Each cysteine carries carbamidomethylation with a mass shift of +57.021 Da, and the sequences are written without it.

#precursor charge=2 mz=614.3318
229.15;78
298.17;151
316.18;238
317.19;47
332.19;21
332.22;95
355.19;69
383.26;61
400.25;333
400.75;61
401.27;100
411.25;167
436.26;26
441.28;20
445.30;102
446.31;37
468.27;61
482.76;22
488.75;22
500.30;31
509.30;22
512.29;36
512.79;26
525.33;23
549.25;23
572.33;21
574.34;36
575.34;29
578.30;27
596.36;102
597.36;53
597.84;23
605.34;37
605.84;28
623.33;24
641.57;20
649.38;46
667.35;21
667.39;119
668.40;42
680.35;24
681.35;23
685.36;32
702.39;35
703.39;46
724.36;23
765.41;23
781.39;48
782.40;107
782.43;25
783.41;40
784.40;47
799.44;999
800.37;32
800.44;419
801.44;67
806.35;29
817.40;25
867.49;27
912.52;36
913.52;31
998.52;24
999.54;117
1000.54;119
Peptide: VESLPQEIKAN
Confidence: almost certain
Other contenders: -
PTMs: none; Mass error: -1.3 ppm; Share of listed intensity explained: 54%; Backbone bonds with an ion: 7 of 10; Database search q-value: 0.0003; Protein's organism: Homo sapiens; Precursor neutral mass: 1226.649 Da; Termini: one end was not made by the enzyme
Peaks accounted for:
b2	229.15
b3-H2O	298.17
b3	316.18
y3	332.22
y7++	400.25
b4-H2O	411.25
y4	445.30
y4 13C	446.31
y5	574.34
y6-NH3	685.36
y6	702.39
b7-H2O	765.41
y7-H2O	781.39
y7-NH3	782.40
y7	799.44
y7 13C	800.37
y8	912.52
y9	999.54

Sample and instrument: Sample source (organism): Homo sapiens. Sample conditions: material: neural retina; clinical group: healthy (no visual impairment). Digestion was done with chymotrypsin. Which instrument? timsTOF Pro 2. MS2 resolution: low (0.5 m/z tolerance).